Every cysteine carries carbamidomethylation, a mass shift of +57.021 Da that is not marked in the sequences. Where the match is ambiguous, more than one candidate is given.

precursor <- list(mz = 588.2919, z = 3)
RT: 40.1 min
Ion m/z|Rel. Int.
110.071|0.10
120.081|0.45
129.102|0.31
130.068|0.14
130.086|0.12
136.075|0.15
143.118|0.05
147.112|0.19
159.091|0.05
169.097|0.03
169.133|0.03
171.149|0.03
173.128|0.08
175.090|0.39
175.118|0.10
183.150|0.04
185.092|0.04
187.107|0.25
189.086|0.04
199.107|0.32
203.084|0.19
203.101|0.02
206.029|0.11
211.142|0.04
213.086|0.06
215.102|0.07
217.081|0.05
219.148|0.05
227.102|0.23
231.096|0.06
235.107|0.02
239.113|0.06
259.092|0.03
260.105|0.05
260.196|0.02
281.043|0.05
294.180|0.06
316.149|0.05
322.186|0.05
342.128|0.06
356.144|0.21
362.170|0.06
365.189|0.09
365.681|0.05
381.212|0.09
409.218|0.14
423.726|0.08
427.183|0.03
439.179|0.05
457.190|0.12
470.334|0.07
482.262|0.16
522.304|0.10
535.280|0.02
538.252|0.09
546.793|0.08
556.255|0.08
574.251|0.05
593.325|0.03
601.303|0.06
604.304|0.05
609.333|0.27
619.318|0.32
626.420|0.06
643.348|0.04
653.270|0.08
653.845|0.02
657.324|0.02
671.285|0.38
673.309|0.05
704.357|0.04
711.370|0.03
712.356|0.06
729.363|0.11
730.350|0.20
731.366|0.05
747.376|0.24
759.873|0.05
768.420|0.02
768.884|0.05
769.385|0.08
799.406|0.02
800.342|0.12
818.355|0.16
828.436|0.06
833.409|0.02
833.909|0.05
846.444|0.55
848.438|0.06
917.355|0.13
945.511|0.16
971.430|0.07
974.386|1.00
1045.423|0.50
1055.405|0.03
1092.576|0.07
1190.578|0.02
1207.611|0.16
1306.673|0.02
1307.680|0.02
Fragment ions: y1 +K at 147.112, y2 +F at 294.180, y3 +S at 381.212, y4 +T at 482.262, y5 +H at 619.318, y6 +Q at 747.376, y7 +V at 846.444, y7²⁺ at 423.726, y8 +V at 945.511, y9 +F at 1092.576, y9²⁺ at 546.793, y10 +D at 1207.611, y10²⁺ at 604.304, y11 +V at 1306.673, y11²⁺ at 653.845, y12²⁺ +T at 704.357, y13²⁺ +E at 768.884, y14²⁺ +E at 833.409, b2 +PE at 227.102, b3 +E at 356.144, b4 +T at 457.190, b5 +V at 556.255, b6 +D at 671.285, b7 +F at 818.355, y1-H2O at 129.102, y1-NH3 at 130.086, y5-H2O at 601.303, y6-H2O at 729.363, y6-NH3 at 730.350, y6-H2O²⁺ at 365.189, y6-NH3²⁺ at 365.681, y7-H2O at 828.436, y10-NH3 at 1190.578, y13-H2O²⁺ at 759.873, b4-H2O at 439.179, b5-H2O at 538.252, b6-H2O at 653.270, b7-H2O at 800.342, a2 at 199.107, VD-CO internal at 187.107, TS internal at 189.086, ET-CO internal at 203.101, ET-H2O internal at 213.086, VD internal at 215.102, ET internal at 231.096, SF internal at 235.107, HT internal at 239.113, EE internal at 259.092, TVD internal at 316.149, VDF internal at 362.170, imm(H) at 110.071, imm(F) at 120.081, y13²⁺+i at 769.385, y14²⁺+i at 833.909, y11+i at 1307.680
What it could be:
1. PEETVDFVVQHTSFK (confidence 99%)
Modifications: none
Chemical formula: C80H119N19O26
Precursor neutral mass: 1761.854 Da
Order not fixed by the main ion series: none

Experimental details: The sample is from Homo sapiens. Fragmentation mode: HCD.